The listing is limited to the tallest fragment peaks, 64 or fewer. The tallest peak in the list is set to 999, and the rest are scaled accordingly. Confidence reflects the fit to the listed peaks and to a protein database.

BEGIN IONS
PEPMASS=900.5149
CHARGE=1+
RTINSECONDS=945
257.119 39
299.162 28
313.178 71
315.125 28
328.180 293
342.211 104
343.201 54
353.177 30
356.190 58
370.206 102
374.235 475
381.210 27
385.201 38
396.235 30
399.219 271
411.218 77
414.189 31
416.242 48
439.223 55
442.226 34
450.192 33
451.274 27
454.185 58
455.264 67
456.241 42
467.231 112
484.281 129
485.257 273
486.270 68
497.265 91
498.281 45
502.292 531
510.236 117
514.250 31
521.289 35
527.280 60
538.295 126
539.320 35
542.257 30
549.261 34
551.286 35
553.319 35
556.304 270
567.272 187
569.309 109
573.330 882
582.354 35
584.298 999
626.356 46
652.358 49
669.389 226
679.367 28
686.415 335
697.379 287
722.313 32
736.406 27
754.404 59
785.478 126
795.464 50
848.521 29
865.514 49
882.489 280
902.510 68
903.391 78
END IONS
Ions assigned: 374.24 = y4 | 502.29 = y5 | 573.33 = y6 | 686.42 = y7 | 785.48 = y8 | 328.18 = b3 | 399.22 = b4 | 527.28 = b5 | 584.30 = b6 | 697.38 = b7 | 754.40 = b8 | 556.30 = y6-NH3 | 669.39 = y7-NH3 | 381.21 = b4-H2O | 567.27 = b6-NH3 | 679.37 = b7-H2O | 882.49 = prec-H2O | 257.12 = internal AQG | 313.18 = internal IAQ | 356.19 = internal QGIG | 370.21 = internal IAQG
Peptide: DVIAQGIGK
P(correct): 99%
Modifications: none
Error: -0.0 ppm
Intensity explained: 69%
Backbone bonds with an ion: 8 of 8
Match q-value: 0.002
Source protein: Large ribosomal subunit protein P2 (RPLP2, P05387)
Location: 53-61
Protein's organism: Homo sapiens

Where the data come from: Taxon: Homo sapiens. The sample: material: pleural effusion cells; clinical group: epithelioid malignant pleural mesothelioma; extract: HLA class I peptides (W6/32 immunoprecipitation). Protease digestion: not performed. Measured on Bruker Daltonics timsTOF series.